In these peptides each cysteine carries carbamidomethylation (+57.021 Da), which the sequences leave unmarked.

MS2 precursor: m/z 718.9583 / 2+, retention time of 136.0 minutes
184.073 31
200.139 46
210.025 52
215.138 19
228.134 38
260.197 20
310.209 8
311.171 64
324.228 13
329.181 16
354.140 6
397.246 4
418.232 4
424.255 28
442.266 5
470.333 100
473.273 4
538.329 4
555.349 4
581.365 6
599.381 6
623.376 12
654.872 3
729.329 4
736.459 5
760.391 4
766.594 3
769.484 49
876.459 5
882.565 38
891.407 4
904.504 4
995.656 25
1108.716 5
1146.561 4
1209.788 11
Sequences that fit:
1. NLTLLLGLEPLLK, 0.99
Elemental formula: C68H121N15O18 | Share of listed intensity explained: 75% | Bond coverage: 8 of 12 | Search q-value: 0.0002 | Neutral mass: 1435.902 Da | Order not fixed by the main ion series: N1-L2, G7-L8, P10-L11, L12-K13
What each peak is: [(260.197, "y(2)"), (470.333, "y(4)"), (599.381, "y(5)"), (769.484, "y(7)"), (882.565, "y(8)"), (995.656, "y(9)"), (1209.788, "y(11)"), (228.134, "b(2)"), (329.181, "b(3)"), (442.266, "b(4)"), (555.349, "b(5)"), (581.365, "y(5)-H2O"), (311.171, "b(3)-H2O"), (424.255, "b(4)-H2O"), (538.329, "b(5)-NH3"), (200.139, "a(2)"), (215.138, "int(LT)"), (324.228, "int(PLL)")]

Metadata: The sample was prepared from Salmo salar. Conditions of this sample: material: blood plasma. Protein digestion was performed with trypsin. The instrument used was Q Exactive.